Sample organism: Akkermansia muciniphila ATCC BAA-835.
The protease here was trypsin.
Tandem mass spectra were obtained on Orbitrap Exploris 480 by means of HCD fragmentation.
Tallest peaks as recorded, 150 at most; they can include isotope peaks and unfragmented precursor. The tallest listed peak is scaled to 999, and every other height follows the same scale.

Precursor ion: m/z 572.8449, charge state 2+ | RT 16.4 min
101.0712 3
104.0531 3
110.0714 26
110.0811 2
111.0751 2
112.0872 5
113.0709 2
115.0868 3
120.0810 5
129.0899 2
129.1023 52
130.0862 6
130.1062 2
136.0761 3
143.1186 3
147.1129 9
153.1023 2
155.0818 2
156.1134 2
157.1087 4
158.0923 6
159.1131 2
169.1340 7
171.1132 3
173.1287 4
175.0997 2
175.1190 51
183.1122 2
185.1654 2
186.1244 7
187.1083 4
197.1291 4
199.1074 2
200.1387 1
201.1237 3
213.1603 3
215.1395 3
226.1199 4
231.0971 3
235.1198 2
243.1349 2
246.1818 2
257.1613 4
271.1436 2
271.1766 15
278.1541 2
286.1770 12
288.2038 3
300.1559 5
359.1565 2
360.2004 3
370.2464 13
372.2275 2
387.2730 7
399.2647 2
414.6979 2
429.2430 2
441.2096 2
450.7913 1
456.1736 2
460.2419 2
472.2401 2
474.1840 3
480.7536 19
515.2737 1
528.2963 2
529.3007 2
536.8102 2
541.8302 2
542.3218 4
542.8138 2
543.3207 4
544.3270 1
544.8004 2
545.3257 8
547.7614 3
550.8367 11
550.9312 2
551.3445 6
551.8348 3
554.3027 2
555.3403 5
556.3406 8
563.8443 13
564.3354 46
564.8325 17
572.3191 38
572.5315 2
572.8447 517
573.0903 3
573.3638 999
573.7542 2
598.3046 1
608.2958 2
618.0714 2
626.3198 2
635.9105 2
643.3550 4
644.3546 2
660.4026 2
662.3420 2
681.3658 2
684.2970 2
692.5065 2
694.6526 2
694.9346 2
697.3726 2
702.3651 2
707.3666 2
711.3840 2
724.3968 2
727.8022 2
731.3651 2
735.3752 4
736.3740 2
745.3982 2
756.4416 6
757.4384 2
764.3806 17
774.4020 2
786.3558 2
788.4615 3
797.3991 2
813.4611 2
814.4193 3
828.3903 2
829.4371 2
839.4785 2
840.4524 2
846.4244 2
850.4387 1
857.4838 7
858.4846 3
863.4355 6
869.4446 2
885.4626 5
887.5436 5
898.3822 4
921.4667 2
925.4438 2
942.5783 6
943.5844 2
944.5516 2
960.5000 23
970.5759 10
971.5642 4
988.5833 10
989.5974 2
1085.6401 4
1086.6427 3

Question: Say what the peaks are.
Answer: y1 (175.1190); y2 (288.2038); y6 (660.4026); y7 (788.4615); y8 (887.5436); y9 (988.5833); b6 (643.3550); b7 (756.4416); b8 (857.4838); b8++ (429.2430); b9 (970.5759); y1-H2O (157.1087); y1-NH3 (158.0923); y2-NH3 (271.1766); y3-NH3 (372.2275); y5-NH3 (556.3406); y9-NH3 (971.5642); b5-H2O (554.3027); b5-NH3++ (278.1541); b6-NH3 (626.3198); b8-H2O (839.4785); b8-NH3 (840.4524); a9 (942.5783); prec-H2O++ (563.8443); prec-NH3++ (564.3354); prec++ (572.8447); int ALT (286.1770); Imm-Q (101.0712); Imm-R-NH3 (112.0872); prec-NH3++ M+1 (564.8325); b6 M+1 (644.3546); b7 M+1 (757.4384); b8 M+1 (858.4846); a9 M+1 (943.5844)

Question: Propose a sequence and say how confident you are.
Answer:
#1 RTVQSALTIR (99%)

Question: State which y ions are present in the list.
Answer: y1, y2, y6, y7, y8 and y9.